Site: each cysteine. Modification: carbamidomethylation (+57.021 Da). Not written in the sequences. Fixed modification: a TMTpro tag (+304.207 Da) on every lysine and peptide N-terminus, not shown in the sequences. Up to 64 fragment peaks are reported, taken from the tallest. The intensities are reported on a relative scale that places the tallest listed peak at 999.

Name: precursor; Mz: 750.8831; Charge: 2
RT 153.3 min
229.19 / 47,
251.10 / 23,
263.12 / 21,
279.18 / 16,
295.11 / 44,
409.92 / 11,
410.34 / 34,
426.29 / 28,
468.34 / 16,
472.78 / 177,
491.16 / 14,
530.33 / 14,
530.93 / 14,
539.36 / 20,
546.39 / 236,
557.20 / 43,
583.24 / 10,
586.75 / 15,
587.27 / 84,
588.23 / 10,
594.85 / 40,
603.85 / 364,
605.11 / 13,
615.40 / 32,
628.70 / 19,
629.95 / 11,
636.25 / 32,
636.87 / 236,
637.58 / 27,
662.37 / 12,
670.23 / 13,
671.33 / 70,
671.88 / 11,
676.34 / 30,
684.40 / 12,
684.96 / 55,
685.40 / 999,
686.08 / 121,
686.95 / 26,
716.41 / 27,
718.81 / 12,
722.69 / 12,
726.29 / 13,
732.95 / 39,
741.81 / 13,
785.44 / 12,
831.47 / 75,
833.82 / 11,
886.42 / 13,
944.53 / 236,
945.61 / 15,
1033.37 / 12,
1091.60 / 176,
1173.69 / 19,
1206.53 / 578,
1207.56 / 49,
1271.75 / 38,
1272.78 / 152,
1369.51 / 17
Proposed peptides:
  YFTDLFDYL (confidence 0.99)
PTMs: only the fixed ones | Bond coverage: 6 of 8 | Precursor neutral mass: 1499.752 Da | Order not shown by the fragments: Y1-F2, Y8-L9
Peak identities: 295.11 [y2]; 410.34 [y3]; 539.36 [y4-H2O]; 557.20 [y4]; 587.27 [a2]; 615.40 [b2]; 716.41 [b3]; 831.47 [b4]; 944.53 [b5]; 945.61 [b5 iso1]; 1091.60 [b6]; 1206.53 [b7]; 1207.56 [b7 iso1]

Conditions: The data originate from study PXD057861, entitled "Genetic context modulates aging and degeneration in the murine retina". The sample material stems from Mus musculus. Conditions of this sample: material: retina; mixed conditions: nine mouse strains at 4, 12 and 18 months, both sexes, plus pooled carrier channel. The peptides come from proteins digested with trypsin. The spectra come from Orbitrap Eclipse, and fragmentation was by CID. Fragments were measured at unit resolution, so match them within 0.5 m/z.